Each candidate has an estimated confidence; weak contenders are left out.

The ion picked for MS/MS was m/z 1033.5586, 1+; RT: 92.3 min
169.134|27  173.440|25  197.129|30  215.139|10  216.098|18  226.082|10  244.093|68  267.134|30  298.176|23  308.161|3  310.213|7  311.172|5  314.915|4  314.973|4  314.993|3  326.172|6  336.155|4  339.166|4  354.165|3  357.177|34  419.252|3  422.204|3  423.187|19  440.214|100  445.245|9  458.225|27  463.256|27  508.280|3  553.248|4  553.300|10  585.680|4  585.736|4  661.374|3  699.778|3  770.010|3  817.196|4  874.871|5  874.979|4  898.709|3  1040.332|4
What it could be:
1) NEITIPVTF [0.99]
PTMs: none
Molecular formula: C48H76N10O15
Theoretical neutral mass: 1032.5492 Da
Error: +2.1 ppm
Bond coverage: 5 of 8
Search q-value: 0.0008
Source protein: Heat shock protein beta-1 (HSPB1, P04792)
Protein's organism: Homo sapiens
Measured neutral mass: 1032.551 Da
Peak labels:
| m/z | ion |
|---|---|
| 169.13 | internal PV-CO |
| 197.13 | internal PV |
| 215.14 | internal IT |
| 216.10 | a2 |
| 244.09 | b2 |
| 267.13 | y2 |
| 298.18 | internal PVT |
| 310.21 | internal IPV |
| 357.18 | b3 |
| 440.21 | b4-H2O |
| 445.25 | y4-H2O |
| 458.23 | b4 |
| 463.26 | y4 |
| 553.30 | b5-H2O |

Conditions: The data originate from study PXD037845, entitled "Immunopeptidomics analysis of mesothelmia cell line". The origin of the sample is Homo sapiens. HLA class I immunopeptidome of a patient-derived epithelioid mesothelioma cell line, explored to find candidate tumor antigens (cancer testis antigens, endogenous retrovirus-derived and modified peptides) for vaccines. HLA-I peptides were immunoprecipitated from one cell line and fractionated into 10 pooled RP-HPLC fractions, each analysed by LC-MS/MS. Protease digestion: not performed. Spectra were acquired on Orbitrap Fusion.